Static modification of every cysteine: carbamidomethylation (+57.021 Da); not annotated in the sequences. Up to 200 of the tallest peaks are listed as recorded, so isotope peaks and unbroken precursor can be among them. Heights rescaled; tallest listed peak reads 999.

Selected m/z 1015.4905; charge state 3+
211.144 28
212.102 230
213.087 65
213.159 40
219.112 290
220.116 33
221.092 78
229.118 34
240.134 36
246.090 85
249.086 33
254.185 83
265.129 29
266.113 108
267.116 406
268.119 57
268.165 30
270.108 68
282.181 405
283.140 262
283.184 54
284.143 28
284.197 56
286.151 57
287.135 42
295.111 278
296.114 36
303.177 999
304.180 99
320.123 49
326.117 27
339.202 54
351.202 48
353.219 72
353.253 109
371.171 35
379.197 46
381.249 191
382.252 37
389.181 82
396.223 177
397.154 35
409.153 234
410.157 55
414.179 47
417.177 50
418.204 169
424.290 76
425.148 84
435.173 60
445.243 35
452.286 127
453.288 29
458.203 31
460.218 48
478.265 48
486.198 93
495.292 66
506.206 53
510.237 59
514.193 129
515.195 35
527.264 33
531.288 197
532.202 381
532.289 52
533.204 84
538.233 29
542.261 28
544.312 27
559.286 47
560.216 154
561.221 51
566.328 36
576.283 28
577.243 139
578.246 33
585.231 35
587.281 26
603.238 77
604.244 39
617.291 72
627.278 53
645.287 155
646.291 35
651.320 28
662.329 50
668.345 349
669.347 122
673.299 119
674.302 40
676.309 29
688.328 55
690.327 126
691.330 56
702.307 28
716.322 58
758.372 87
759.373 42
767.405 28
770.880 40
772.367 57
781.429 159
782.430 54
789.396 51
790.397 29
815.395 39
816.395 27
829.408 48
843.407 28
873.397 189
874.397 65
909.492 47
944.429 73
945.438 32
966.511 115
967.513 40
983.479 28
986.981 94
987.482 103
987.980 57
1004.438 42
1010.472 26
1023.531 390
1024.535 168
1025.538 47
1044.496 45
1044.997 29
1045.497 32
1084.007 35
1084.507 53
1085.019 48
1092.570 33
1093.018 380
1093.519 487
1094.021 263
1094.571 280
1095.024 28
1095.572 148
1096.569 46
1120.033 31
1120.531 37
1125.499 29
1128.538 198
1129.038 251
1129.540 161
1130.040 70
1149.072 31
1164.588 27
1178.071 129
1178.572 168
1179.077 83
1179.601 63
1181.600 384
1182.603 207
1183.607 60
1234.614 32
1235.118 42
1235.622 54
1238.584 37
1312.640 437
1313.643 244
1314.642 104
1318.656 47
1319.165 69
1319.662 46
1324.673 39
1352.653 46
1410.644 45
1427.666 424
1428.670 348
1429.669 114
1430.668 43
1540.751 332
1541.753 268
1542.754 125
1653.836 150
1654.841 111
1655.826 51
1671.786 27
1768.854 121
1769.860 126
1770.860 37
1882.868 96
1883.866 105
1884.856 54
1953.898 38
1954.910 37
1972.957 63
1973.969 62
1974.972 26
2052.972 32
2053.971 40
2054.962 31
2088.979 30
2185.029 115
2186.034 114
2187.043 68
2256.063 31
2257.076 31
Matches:
1. YMNPAIVAPDGFDIIDMSAGGQLHLDQR | high
PTMs: none | Calculated monoisotopic mass: 3043.4532 Da | Matched intensity: 78% | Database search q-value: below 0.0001 | Source protein: IQ motif containing GTPase activating protein 2 (iqgap2, A0A8C4IQQ0) | Position in protein: 1202-1229 | Neutral mass: 3043.450 Da | Order not shown by the fragments: Y1-M2, G11-F12, Q27-R28
Ions assigned: 212.102 [internal NP], 213.087 [internal PD], 213.159 [internal IV], 229.118 [internal DI], 246.090 [internal MN], 267.116 [a2], 268.119 [a2 isotope], 268.165 [internal VAP], 270.108 [internal PDG], 282.181 [internal PAI], 283.140 [internal NPA], 283.184 [internal PAI isotope], 284.143 [internal NPA isotope], 284.197 [internal AIV], 286.151 [y2-NH3], 295.111 [b2], 296.114 [b2 isotope], 303.177 [y2], 304.180 [y2 isotope], 320.123 [internal DGF], 381.249 [internal PAIV], 382.252 [internal PAIV isotope], 396.223 [internal NPAI], 409.153 [b3], 410.157 [b3 isotope], 414.179 [internal MNPA], 417.177 [internal PDGF], 418.204 [y3], 452.286 [internal PAIVA], 453.288 [internal PAIVA isotope], 506.206 [b4], 531.288 [y4], 532.202 [internal PDGFD], 532.289 [y4 isotope], 533.204 [internal PDGFD isotope], 560.216 [b5-NH3], 561.221 [b5-NH3 isotope], 577.243 [b5], 578.246 [b5 isotope], 645.287 [internal PDGFDI], 646.291 [internal PDGFDI isotope], 651.320 [y5-NH3], 662.329 [a6], 668.345 [y5], 669.347 [y5 isotope], 673.299 [b6-NH3], 674.302 [b6-NH3 isotope], 690.327 [b6], 691.330 [b6 isotope], 770.880 [y14 2+], 772.367 [b7-NH3], 781.429 [y6], 782.430 [y6 isotope], 789.396 [b7], 790.397 [b7 isotope], 843.407 [b8-NH3], 909.492 [y7], 966.511 [y8], 967.513 [y8 isotope], 986.981 [y18 2+], 987.482 [y18 2+ isotope], 987.980 [y18 2+ 2nd isotope], 1023.531 [y9], 1024.535 [y9 isotope], 1025.538 [y9 2nd isotope], 1044.496 [y19 2+], 1044.997 [y19 2+ isotope], 1045.497 [y19 2+ 2nd isotope], 1084.007 [y20-H2O 2+], 1084.507 [y20-NH3 2+], 1093.018 [y20 2+], 1093.519 [y20 2+ isotope], 1094.021 [y20 2+ 2nd isotope], 1094.571 [y10], 1095.572 [y10 isotope], 1096.569 [y10 2nd isotope], 1120.033 [y21-NH3 2+], 1120.531 [y21-NH3 2+ isotope], 1128.538 [y21 2+], 1129.038 [y21 2+ isotope], 1129.540 [y21 2+ 2nd isotope], 1130.040 [y21 2+ 3rd isotope], 1178.071 [y22 2+], 1178.572 [y22 2+ isotope], 1179.077 [y22 2+ 2nd isotope], 1181.600 [y11], 1182.603 [y11 isotope], 1183.607 [y11 2nd isotope], 1234.614 [y23 2+], 1235.118 [y23 2+ isotope], 1235.622 [y23 2+ 2nd isotope], 1312.640 [y12], 1313.643 [y12 isotope], 1314.642 [y12 2nd isotope], 1318.656 [y25 2+], 1319.165 [y25 2+ isotope], 1319.662 [y25 2+ 2nd isotope], 1410.644 [y13-NH3], 1427.666 [y13], 1428.670 [y13 isotope], 1429.669 [y13 2nd isotope], 1430.668 [y13 3rd isotope], 1540.751 [y14], 1541.753 [y14 isotope], 1542.754 [y14 2nd isotope], 1653.836 [y15], 1654.841 [y15 isotope], 1768.854 [y16], 1769.860 [y16 isotope], 1770.860 [y16 2nd isotope], 1972.957 [y18], 1973.969 [y18 isotope], 1974.972 [y18 2nd isotope], 2185.029 [y20], 2186.034 [y20 isotope], 2187.043 [y20 2nd isotope], 2256.063 [y21], 2257.076 [y21 isotope]

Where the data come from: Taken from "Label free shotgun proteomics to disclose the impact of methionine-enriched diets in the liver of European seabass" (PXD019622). The sample was sourced from Dicentrarchus labrax. Sample details: material: liver; time: 85 days of feeding. Digest: trypsin. The spectra were recorded on Q Exactive.